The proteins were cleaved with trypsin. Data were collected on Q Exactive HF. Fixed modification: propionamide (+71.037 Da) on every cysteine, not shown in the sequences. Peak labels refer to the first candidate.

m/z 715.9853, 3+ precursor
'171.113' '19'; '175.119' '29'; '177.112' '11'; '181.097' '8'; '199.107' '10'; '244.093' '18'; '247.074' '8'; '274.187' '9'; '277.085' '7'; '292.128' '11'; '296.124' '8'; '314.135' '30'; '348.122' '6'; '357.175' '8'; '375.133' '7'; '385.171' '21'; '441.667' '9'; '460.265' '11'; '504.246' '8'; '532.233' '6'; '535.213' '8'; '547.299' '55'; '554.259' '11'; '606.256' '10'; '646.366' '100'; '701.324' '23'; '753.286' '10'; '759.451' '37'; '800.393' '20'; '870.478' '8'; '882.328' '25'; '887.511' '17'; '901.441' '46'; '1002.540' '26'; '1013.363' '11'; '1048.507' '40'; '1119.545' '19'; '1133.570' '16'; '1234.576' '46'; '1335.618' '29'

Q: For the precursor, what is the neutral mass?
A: 2144.934 Da = 3 × (m/z − 1.00728).

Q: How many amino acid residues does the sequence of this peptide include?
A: 17 amino acid residues.

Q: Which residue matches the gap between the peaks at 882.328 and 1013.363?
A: Subtraction gives 131.035, which matches the residue mass of methionine (M) (131.040).

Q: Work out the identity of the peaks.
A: 175.119 (y1), 274.187 (y2), 460.265 (y3), 547.299 (y4), 646.366 (y5), 759.451 (y6), 887.511 (y7), 1002.540 (y8), 1133.570 (y9), 292.128 (b2), 535.213 (b4), 606.256 (b5), 753.286 (b6), 882.328 (b7), 1013.363 (b8), 870.478 (y7-NH3), 244.093 (int. NE), 247.074 (int. MD), 277.085 (int. M(ox)E), 348.122 (int. EAM(ox)), 357.175 (int. DQI), 375.133 (int. MDQ)

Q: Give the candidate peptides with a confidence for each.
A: YQNEAM(ox)EMMDQIVSWVR, 0.99